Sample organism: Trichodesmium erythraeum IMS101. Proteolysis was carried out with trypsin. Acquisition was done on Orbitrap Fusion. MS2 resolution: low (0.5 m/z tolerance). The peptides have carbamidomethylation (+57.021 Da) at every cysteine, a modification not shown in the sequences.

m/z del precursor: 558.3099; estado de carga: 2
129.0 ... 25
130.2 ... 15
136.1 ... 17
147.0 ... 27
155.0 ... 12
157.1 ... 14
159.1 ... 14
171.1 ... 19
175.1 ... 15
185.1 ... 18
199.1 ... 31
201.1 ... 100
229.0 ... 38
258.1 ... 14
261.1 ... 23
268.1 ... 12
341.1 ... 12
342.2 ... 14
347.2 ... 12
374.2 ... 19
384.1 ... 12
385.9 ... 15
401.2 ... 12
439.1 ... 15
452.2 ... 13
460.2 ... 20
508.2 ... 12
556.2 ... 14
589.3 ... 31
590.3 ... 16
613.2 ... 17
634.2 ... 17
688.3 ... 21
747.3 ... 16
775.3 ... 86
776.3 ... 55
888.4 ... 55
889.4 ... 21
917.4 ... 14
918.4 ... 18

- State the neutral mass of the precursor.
  1114.605 Da, where the mass equals 2 times (m/z − 1.00728).

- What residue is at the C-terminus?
  K (lysine).

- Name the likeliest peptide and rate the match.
  TPGIIEMINK
P(correct): 98%

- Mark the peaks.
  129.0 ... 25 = y1-H2O
130.2 ... 15 = ?
136.1 ... 17 = ?
147.0 ... 27 = y1
155.0 ... 12 = ?
157.1 ... 14 = ?
159.1 ... 14 = ?
171.1 ... 19 = a2
175.1 ... 15 = ?
185.1 ... 18 = ?
199.1 ... 31 = b2
201.1 ... 100 = ?
229.0 ... 38 = ?
258.1 ... 14 = ?
261.1 ... 23 = y2
268.1 ... 12 = ?
341.1 ... 12 = a4
342.2 ... 14 = ?
347.2 ... 12 = ?
374.2 ... 19 = y3
384.1 ... 12 = ?
385.9 ... 15 = ?
401.2 ... 12 = ?
439.1 ... 15 = ?
452.2 ... 13 = ?
460.2 ... 20 = ?
508.2 ... 12 = ?
556.2 ... 14 = ?
589.3 ... 31 = ?
590.3 ... 16 = ?
613.2 ... 17 = ?
634.2 ... 17 = y5
688.3 ... 21 = ?
747.3 ... 16 = y6
775.3 ... 86 = ?
776.3 ... 55 = ?
888.4 ... 55 = ?
889.4 ... 21 = ?
917.4 ... 14 = y8
918.4 ... 18 = ?

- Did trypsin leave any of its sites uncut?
  Missed sites: 0.

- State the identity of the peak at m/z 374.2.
  The peak at m/z 374.2 is the ion y3, which here means the last 3 residues (INK), charge 1+.

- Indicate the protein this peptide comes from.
  Uncharacterized protein (Tery_3933, Q10XR0), residues 226 to 235.

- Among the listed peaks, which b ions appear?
  b2.